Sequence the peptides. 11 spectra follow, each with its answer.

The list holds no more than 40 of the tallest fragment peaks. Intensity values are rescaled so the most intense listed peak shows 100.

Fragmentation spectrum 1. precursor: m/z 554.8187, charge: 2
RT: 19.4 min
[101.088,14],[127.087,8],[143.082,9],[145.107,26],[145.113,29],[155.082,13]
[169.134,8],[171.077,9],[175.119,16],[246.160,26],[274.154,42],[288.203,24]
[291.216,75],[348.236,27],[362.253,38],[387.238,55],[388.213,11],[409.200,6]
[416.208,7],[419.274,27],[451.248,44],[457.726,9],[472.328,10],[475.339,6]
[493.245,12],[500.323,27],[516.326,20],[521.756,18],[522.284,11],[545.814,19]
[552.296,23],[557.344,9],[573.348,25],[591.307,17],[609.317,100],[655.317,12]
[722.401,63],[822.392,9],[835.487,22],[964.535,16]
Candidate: [iTRAQ4plex]-EILGTC[Carbamidomethyl]K[iTRAQ4plex] (prob. 99%)
Elemental formula: C42[13C]6H85N11[15N]2O14S
Error: +2.4 ppm
Intensity explained: 57%
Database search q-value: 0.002
Peak annotations:
[101.088,14] <n/a>,[127.087,8] <n/a>,[143.082,9] <n/a>,[145.107,26] <n/a>,[145.113,29] <n/a>,[155.082,13] <n/a>
[169.134,8] <n/a>,[171.077,9] <n/a>,[175.119,16] <n/a>,[246.160,26] <a_1>,[274.154,42] <b_1>,[288.203,24] <n/a>
[291.216,75] <y_1>,[348.236,27] <n/a>,[362.253,38] <n/a>,[387.238,55] <b_2>,[388.213,11] <n/a>,[409.200,6] <n/a>
[416.208,7] <n/a>,[419.274,27] <n/a>,[451.248,44] <y_2>,[457.726,9] <n/a>,[472.328,10] <a_3>,[475.339,6] <n/a>
[493.245,12] <n/a>,[500.323,27] <b_3>,[516.326,20] <n/a>,[521.756,18] <n/a>,[522.284,11] <n/a>,[545.814,19] <precursor-H2O++>
[552.296,23] <y_3>,[557.344,9] <b_4>,[573.348,25] <n/a>,[591.307,17] <y_4-H2O>,[609.317,100] <y_4>,[655.317,12] <n/a>
[722.401,63] <y_5>,[822.392,9] <n/a>,[835.487,22] <y_6>,[964.535,16] <n/a>

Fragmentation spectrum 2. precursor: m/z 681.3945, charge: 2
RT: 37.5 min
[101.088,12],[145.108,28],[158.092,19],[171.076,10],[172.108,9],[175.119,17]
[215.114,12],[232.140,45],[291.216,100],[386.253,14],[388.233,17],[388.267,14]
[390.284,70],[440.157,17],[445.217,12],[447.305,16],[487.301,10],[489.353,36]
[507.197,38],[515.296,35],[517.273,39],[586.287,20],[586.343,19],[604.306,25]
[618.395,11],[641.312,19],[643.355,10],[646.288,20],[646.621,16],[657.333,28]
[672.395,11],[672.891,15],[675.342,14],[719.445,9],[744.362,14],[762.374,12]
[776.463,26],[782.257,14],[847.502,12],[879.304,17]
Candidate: [iTRAQ4plex]-IQEAGTEVVK[iTRAQ4plex] (prob. 99%)
Elemental formula: C54[13C]6H104N14[15N]2O19
Error: -4.5 ppm
Intensity explained: 44%
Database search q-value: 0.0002
Species: Homo sapiens
Peak annotations:
[101.088,12] <n/a>,[145.108,28] <intact tag>,[158.092,19] <n/a>,[171.076,10] <n/a>,[172.108,9] <n/a>,[175.119,17] <n/a>
[215.114,12] <n/a>,[232.140,45] <n/a>,[291.216,100] <y_1>,[386.253,14] <b_2>,[388.233,17] <n/a>,[388.267,14] <n/a>
[390.284,70] <y_2>,[440.157,17] <n/a>,[445.217,12] <n/a>,[447.305,16] <n/a>,[487.301,10] <a_3>,[489.353,36] <y_3>
[507.197,38] <n/a>,[515.296,35] <b_3>,[517.273,39] <n/a>,[586.287,20] <n/a>,[586.343,19] <n/a>,[604.306,25] <n/a>
[618.395,11] <y_4>,[641.312,19] <n/a>,[643.355,10] <b_5>,[646.288,20] <n/a>,[646.621,16] <n/a>,[657.333,28] <n/a>
[672.395,11] <precursor-H2O++>,[672.891,15] <precursor-NH3++>,[675.342,14] <n/a>,[719.445,9] <y_5>,[744.362,14] <n/a>,[762.374,12] <n/a>
[776.463,26] <y_6>,[782.257,14] <n/a>,[847.502,12] <y_7>,[879.304,17] <n/a>

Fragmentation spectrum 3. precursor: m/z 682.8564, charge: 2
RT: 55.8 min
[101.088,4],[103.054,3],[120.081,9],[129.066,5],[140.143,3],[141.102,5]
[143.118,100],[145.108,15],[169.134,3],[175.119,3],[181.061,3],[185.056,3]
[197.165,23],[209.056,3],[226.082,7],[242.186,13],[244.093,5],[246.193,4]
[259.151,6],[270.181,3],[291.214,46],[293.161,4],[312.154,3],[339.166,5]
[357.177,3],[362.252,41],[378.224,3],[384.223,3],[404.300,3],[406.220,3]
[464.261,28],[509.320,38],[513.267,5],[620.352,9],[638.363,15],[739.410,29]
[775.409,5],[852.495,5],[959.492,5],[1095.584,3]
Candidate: [iTRAQ4plex]-NFPSPVDAAFR (prob. 90%)
Elemental formula: C60[13C]3H93N16[15N]O17
Error: -1.7 ppm
Intensity explained: 16%
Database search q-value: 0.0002
Species: Homo sapiens
Peak annotations:
[101.088,4] <n/a>,[103.054,3] <n/a>,[120.081,9] <immonium F>,[129.066,5] <n/a>,[140.143,3] <n/a>,[141.102,5] <n/a>
[143.118,100] <n/a>,[145.108,15] <intact tag>,[169.134,3] <n/a>,[175.119,3] <y_1>,[181.061,3] <n/a>,[185.056,3] <n/a>
[197.165,23] <n/a>,[209.056,3] <n/a>,[226.082,7] <n/a>,[242.186,13] <n/a>,[244.093,5] <n/a>,[246.193,4] <n/a>
[259.151,6] <b_1>,[270.181,3] <n/a>,[291.214,46] <n/a>,[293.161,4] <n/a>,[312.154,3] <n/a>,[339.166,5] <n/a>
[357.177,3] <n/a>,[362.252,41] <n/a>,[378.224,3] <a_2>,[384.223,3] <n/a>,[404.300,3] <n/a>,[406.220,3] <b_2>
[464.261,28] <y_4>,[509.320,38] <n/a>,[513.267,5] <n/a>,[620.352,9] <n/a>,[638.363,15] <n/a>,[739.410,29] <n/a>
[775.409,5] <y_7>,[852.495,5] <n/a>,[959.492,5] <y_9>,[1095.584,3] <n/a>

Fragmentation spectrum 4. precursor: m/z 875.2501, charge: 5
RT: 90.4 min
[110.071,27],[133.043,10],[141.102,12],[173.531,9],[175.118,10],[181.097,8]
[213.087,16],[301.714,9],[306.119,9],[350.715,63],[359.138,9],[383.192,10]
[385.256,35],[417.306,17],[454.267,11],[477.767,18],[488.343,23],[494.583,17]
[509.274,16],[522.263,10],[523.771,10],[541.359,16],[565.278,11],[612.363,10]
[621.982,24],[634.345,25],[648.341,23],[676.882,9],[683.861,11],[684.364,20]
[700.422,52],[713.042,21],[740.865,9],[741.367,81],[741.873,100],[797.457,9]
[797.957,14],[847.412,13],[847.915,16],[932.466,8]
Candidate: [iTRAQ4plex]-K[iTRAQ4plex]APDAGGC[Carbamidomethyl]LHADPDLGVLC[Carbamidomethyl]PTGC[Carbamidomethyl]QLQEALLQQERPIR (prob. 90%)
Elemental formula: C180[13C]6H307N55[15N]2O58S3
Error: +0.3 ppm
Intensity explained: 80%
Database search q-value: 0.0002
Species: Homo sapiens
Peak annotations:
[110.071,27] <immonium H>,[133.043,10] <immonium C(cam)>,[141.102,12] <n/a>,[173.531,9] <n/a>,[175.118,10] <y_1>,[181.097,8] <n/a>
[213.087,16] <int. PD>,[301.714,9] <n/a>,[306.119,9] <n/a>,[350.715,63] <b_4++>,[359.138,9] <int. C[Carbamidomethyl]PT>,[383.192,10] <int. PDLG>
[385.256,35] <y_3>,[417.306,17] <b_1>,[454.267,11] <n/a>,[477.767,18] <n/a>,[488.343,23] <b_2>,[494.583,17] <b_12+++>
[509.274,16] <n/a>,[522.263,10] <n/a>,[523.771,10] <n/a>,[541.359,16] <y_4>,[565.278,11] <b_14+++>,[612.363,10] <y_10++>
[621.982,24] <b_16+++>,[634.345,25] <n/a>,[648.341,23] <b_10++>,[676.882,9] <y_11++>,[683.861,11] <b_11++>,[684.364,20] <n/a>
[700.422,52] <b_4>,[713.042,21] <y_18+++>,[740.865,9] <n/a>,[741.367,81] <b_12++>,[741.873,100] <b_12++ 13C>,[797.457,9] <y_13++>
[797.957,14] <y_13++ 13C>,[847.412,13] <b_14++>,[847.915,16] <b_14++ 13C>,[932.466,8] <b_16++>

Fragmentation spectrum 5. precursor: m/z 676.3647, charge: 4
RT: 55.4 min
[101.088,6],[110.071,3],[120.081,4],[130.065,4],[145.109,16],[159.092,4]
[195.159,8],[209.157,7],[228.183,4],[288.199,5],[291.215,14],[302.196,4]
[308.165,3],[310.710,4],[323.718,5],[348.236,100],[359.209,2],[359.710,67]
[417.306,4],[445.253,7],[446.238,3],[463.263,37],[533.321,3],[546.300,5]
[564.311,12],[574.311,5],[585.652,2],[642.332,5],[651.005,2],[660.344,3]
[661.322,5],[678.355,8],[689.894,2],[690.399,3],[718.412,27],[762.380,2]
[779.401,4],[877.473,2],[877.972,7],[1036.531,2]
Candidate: [iTRAQ4plex]-K[iTRAQ4plex]WDPYK[iTRAQ4plex]QGFGNVATNTDGK[iTRAQ4plex] (prob. 99%)
Elemental formula: C111[13C]12H188N30[15N]4O34
Error: -0.5 ppm
Intensity explained: 84%
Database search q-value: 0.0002
Species: Homo sapiens
Peak annotations:
[101.088,6] <n/a>,[110.071,3] <n/a>,[120.081,4] <immonium F>,[130.065,4] <n/a>,[145.109,16] <intact tag>,[159.092,4] <immonium W>
[195.159,8] <n/a>,[209.157,7] <b_1++>,[228.183,4] <n/a>,[288.199,5] <n/a>,[291.215,14] <y_1>,[302.196,4] <b_2++>
[308.165,3] <n/a>,[310.710,4] <n/a>,[323.718,5] <n/a>,[348.236,100] <y_2>,[359.209,2] <n/a>,[359.710,67] <b_3++>
[417.306,4] <b_1>,[445.253,7] <y_3-H2O>,[446.238,3] <y_3-NH3>,[463.263,37] <y_3>,[533.321,3] <int. PYK[iTRAQ4plex]>,[546.300,5] <y_4-H2O>
[564.311,12] <y_4>,[574.311,5] <n/a>,[585.652,2] <n/a>,[642.332,5] <n/a>,[651.005,2] <n/a>,[660.344,3] <y_5-H2O>
[661.322,5] <y_5-NH3>,[678.355,8] <y_5>,[689.894,2] <b_7++>,[690.399,3] <b_7++ 13C>,[718.412,27] <b_3>,[762.380,2] <y_6-NH3>
[779.401,4] <y_6>,[877.473,2] <b_11++>,[877.972,7] <n/a>,[1036.531,2] <n/a>

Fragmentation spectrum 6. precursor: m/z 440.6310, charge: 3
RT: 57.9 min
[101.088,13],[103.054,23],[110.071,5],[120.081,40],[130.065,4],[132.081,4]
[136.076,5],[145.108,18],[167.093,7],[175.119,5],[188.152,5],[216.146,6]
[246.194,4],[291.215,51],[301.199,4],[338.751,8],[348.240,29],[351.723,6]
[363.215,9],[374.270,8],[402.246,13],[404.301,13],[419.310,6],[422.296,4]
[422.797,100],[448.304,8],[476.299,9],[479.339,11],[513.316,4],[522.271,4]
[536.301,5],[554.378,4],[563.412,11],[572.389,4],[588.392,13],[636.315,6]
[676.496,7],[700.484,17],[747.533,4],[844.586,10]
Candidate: [iTRAQ4plex]-AFLPALK[iTRAQ4plex]K[iTRAQ4plex] (prob. 99%)
Elemental formula: C56[13C]9H110N13[15N]3O12
Error: +0.7 ppm
Intensity explained: 61%
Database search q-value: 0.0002
Species: Homo sapiens
Peak annotations:
[101.088,13] <n/a>,[103.054,23] <n/a>,[110.071,5] <n/a>,[120.081,40] <immonium F>,[130.065,4] <n/a>,[132.081,4] <n/a>
[136.076,5] <n/a>,[145.108,18] <intact tag>,[167.093,7] <n/a>,[175.119,5] <n/a>,[188.152,5] <a_1>,[216.146,6] <b_1>
[246.194,4] <n/a>,[291.215,51] <y_1>,[301.199,4] <n/a>,[338.751,8] <y_3++>,[348.240,29] <n/a>,[351.723,6] <n/a>
[363.215,9] <b_2>,[374.270,8] <y_4++>,[402.246,13] <n/a>,[404.301,13] <n/a>,[419.310,6] <n/a>,[422.296,4] <n/a>
[422.797,100] <y_5++>,[448.304,8] <a_3>,[476.299,9] <b_3>,[479.339,11] <y_6++>,[513.316,4] <n/a>,[522.271,4] <n/a>
[536.301,5] <n/a>,[554.378,4] <int. PALK[iTRAQ4plex]>,[563.412,11] <y_2>,[572.389,4] <n/a>,[588.392,13] <n/a>,[636.315,6] <n/a>
[676.496,7] <y_3>,[700.484,17] <n/a>,[747.533,4] <y_4>,[844.586,10] <y_5>

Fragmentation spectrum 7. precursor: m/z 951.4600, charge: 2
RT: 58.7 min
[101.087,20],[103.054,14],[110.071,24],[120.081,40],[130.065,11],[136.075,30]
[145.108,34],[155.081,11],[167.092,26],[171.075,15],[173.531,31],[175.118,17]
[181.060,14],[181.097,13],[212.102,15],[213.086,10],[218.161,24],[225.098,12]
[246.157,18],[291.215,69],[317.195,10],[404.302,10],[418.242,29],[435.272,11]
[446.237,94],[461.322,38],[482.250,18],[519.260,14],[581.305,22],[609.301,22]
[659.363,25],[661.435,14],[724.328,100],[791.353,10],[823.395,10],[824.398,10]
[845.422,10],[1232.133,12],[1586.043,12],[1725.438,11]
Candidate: [iTRAQ4plex]-TAEYDVAYGESHLFR (prob. 99%)
Elemental formula: C83[13C]3H124N21[15N]O27
Error: -1.2 ppm
Intensity explained: 58%
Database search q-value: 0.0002
Species: Homo sapiens
Peak annotations:
[101.087,20] <n/a>,[103.054,14] <n/a>,[110.071,24] <immonium H>,[120.081,40] <immonium F>,[130.065,11] <n/a>,[136.075,30] <immonium Y>
[145.108,34] <intact tag>,[155.081,11] <n/a>,[167.092,26] <n/a>,[171.075,15] <n/a>,[173.531,31] <n/a>,[175.118,17] <y_1>
[181.060,14] <n/a>,[181.097,13] <n/a>,[212.102,15] <n/a>,[213.086,10] <n/a>,[218.161,24] <a_1>,[225.098,12] <int. SH>
[246.157,18] <b_1>,[291.215,69] <n/a>,[317.195,10] <b_2>,[404.302,10] <n/a>,[418.242,29] <a_3>,[435.272,11] <y_3>
[446.237,94] <b_3>,[461.322,38] <n/a>,[482.250,18] <n/a>,[519.260,14] <n/a>,[581.305,22] <a_4>,[609.301,22] <b_4>
[659.363,25] <y_5>,[661.435,14] <n/a>,[724.328,100] <b_5>,[791.353,10] <n/a>,[823.395,10] <b_6>,[824.398,10] <b_6 13C>
[845.422,10] <y_7>,[1232.133,12] <n/a>,[1586.043,12] <n/a>,[1725.438,11] <n/a>

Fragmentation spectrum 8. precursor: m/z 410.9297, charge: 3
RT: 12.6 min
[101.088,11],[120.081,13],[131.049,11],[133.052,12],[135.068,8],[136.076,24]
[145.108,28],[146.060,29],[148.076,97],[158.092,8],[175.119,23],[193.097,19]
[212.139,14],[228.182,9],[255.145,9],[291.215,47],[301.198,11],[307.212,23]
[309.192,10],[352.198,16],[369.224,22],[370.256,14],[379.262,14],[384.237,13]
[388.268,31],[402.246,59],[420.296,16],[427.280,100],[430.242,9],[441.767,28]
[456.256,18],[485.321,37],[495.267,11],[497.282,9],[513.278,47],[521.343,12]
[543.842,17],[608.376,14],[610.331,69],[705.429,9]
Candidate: [iTRAQ4plex]-TVEK[iTRAQ4plex]PPK[iTRAQ4plex] (prob. 98%)
Elemental formula: C48[13C]9H99N12[15N]3O14
Error: -2.9 ppm
Intensity explained: 19%
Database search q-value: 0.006
Peak annotations:
[101.088,11] <n/a>,[120.081,13] <n/a>,[131.049,11] <n/a>,[133.052,12] <n/a>,[135.068,8] <n/a>,[136.076,24] <n/a>
[145.108,28] <intact tag>,[146.060,29] <n/a>,[148.076,97] <n/a>,[158.092,8] <n/a>,[175.119,23] <n/a>,[193.097,19] <n/a>
[212.139,14] <n/a>,[228.182,9] <n/a>,[255.145,9] <n/a>,[291.215,47] <y_1>,[301.198,11] <n/a>,[307.212,23] <n/a>
[309.192,10] <n/a>,[352.198,16] <n/a>,[369.224,22] <n/a>,[370.256,14] <y_2-H2O>,[379.262,14] <y_4++>,[384.237,13] <n/a>
[388.268,31] <y_2>,[402.246,59] <n/a>,[420.296,16] <n/a>,[427.280,100] <n/a>,[430.242,9] <n/a>,[441.767,28] <n/a>
[456.256,18] <b_3-H2O>,[485.321,37] <y_3>,[495.267,11] <n/a>,[497.282,9] <n/a>,[513.278,47] <n/a>,[521.343,12] <n/a>
[543.842,17] <n/a>,[608.376,14] <n/a>,[610.331,69] <n/a>,[705.429,9] <n/a>

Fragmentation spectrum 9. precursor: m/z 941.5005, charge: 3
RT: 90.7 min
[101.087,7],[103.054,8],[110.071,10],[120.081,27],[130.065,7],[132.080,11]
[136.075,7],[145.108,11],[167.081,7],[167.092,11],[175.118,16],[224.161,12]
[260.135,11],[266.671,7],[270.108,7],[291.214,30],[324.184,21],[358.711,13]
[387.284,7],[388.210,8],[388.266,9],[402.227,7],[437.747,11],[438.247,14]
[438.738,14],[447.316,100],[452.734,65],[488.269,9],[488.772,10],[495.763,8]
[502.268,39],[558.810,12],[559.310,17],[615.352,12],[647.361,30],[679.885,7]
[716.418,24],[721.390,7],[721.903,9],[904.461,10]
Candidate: [iTRAQ4plex]-DK[iTRAQ4plex]DQEVLLQTFLDDASPGDK[iTRAQ4plex]R (prob. 99%)
Elemental formula: C114[13C]9H200N31[15N]3O41
Error: -0.9 ppm
Intensity explained: 69%
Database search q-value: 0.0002
Species: Homo sapiens
Peak annotations:
[101.087,7] <n/a>,[103.054,8] <n/a>,[110.071,10] <n/a>,[120.081,27] <immonium F>,[130.065,7] <n/a>,[132.080,11] <n/a>
[136.075,7] <n/a>,[145.108,11] <intact tag>,[167.081,7] <n/a>,[167.092,11] <n/a>,[175.118,16] <y_1>,[224.161,12] <y_2++>
[260.135,11] <b_1>,[266.671,7] <b_2++>,[270.108,7] <int. PGD>,[291.214,30] <n/a>,[324.184,21] <b_3++>,[358.711,13] <y_5++>
[387.284,7] <n/a>,[388.210,8] <b_4++>,[388.266,9] <n/a>,[402.227,7] <y_6++>,[437.747,11] <y_7++>,[438.247,14] <n/a>
[438.738,14] <n/a>,[447.316,100] <y_2>,[452.734,65] <b_5++>,[488.269,9] <n/a>,[488.772,10] <n/a>,[495.763,8] <n/a>
[502.268,39] <b_6++>,[558.810,12] <b_7++>,[559.310,17] <n/a>,[615.352,12] <b_8++>,[647.361,30] <b_3>,[679.885,7] <n/a>
[716.418,24] <y_5>,[721.390,7] <b_10-NH3++>,[721.903,9] <n/a>,[904.461,10] <b_5>

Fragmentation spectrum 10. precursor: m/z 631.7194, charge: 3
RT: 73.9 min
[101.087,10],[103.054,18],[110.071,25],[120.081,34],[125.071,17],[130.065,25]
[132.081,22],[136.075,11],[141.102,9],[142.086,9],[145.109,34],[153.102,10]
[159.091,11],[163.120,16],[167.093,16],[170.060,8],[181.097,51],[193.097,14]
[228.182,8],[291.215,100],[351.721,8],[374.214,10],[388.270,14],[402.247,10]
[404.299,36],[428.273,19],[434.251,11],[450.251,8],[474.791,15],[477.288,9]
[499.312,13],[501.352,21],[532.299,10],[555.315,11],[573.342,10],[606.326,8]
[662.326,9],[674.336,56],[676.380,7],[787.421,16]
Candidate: [iTRAQ4plex]-FAALEK[iTRAQ4plex]PTTLELK[iTRAQ4plex] (prob. 90%)
Elemental formula: C80[13C]9H149N18[15N]3O23
Error: +0.8 ppm
Intensity explained: 32%
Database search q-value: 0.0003
Species: Homo sapiens
Peak annotations:
[101.087,10] <n/a>,[103.054,18] <n/a>,[110.071,25] <n/a>,[120.081,34] <immonium F>,[125.071,17] <n/a>,[130.065,25] <n/a>
[132.081,22] <n/a>,[136.075,11] <n/a>,[141.102,9] <n/a>,[142.086,9] <n/a>,[145.109,34] <intact tag>,[153.102,10] <n/a>
[159.091,11] <n/a>,[163.120,16] <n/a>,[167.093,16] <n/a>,[170.060,8] <n/a>,[181.097,51] <n/a>,[193.097,14] <n/a>
[228.182,8] <n/a>,[291.215,100] <y_1>,[351.721,8] <n/a>,[374.214,10] <n/a>,[388.270,14] <n/a>,[402.247,10] <n/a>
[404.299,36] <y_2>,[428.273,19] <n/a>,[434.251,11] <b_3>,[450.251,8] <n/a>,[474.791,15] <b_6++>,[477.288,9] <n/a>
[499.312,13] <n/a>,[501.352,21] <n/a>,[532.299,10] <n/a>,[555.315,11] <n/a>,[573.342,10] <n/a>,[606.326,8] <n/a>
[662.326,9] <n/a>,[674.336,56] <n/a>,[676.380,7] <b_5>,[787.421,16] <n/a>

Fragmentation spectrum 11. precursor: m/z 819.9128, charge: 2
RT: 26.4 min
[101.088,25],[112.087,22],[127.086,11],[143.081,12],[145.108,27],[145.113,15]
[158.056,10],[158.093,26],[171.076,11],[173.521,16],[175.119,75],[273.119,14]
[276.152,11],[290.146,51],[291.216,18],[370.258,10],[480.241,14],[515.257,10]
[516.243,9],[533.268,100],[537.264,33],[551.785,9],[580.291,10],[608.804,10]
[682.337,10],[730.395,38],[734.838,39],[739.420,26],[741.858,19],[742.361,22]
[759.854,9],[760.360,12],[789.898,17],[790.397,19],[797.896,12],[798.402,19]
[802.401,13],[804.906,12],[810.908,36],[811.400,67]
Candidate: [iTRAQ4plex]-MFGGPGTASRPSSSR (prob. 90%)
Elemental formula: C65[13C]3H111N22[15N]O22S
Error: +2.7 ppm
Intensity explained: 51%
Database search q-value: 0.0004
Species: Homo sapiens
Peak annotations:
[101.088,25] <n/a>,[112.087,22] <immonium R-NH3>,[127.086,11] <n/a>,[143.081,12] <n/a>,[145.108,27] <intact tag>,[145.113,15] <n/a>
[158.056,10] <n/a>,[158.093,26] <y_1-NH3>,[171.076,11] <n/a>,[173.521,16] <n/a>,[175.119,75] <y_1>,[273.119,14] <n/a>
[276.152,11] <b_1>,[290.146,51] <n/a>,[291.216,18] <n/a>,[370.258,10] <n/a>,[480.241,14] <b_3>,[515.257,10] <y_5-H2O>
[516.243,9] <y_5-NH3>,[533.268,100] <y_5>,[537.264,33] <b_4>,[551.785,9] <y_11++>,[580.291,10] <y_12++>,[608.804,10] <y_13++>
[682.337,10] <y_14++>,[730.395,38] <n/a>,[734.838,39] <n/a>,[739.420,26] <n/a>,[741.858,19] <n/a>,[742.361,22] <n/a>
[759.854,9] <n/a>,[760.360,12] <n/a>,[789.898,17] <n/a>,[790.397,19] <n/a>,[797.896,12] <n/a>,[798.402,19] <n/a>
[802.401,13] <n/a>,[804.906,12] <n/a>,[810.908,36] <precursor-H2O++>,[811.400,67] <precursor-NH3++>

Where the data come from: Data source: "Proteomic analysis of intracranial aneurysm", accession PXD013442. The sample analysed here came from Homo sapiens. The sample: material: brain vessel tissue; groups in itraq mix: control and three intracranial aneurysm subgroups (pooled). Protease: trypsin. Acquisition details: instrument LTQ Orbitrap, fragmentation HCD.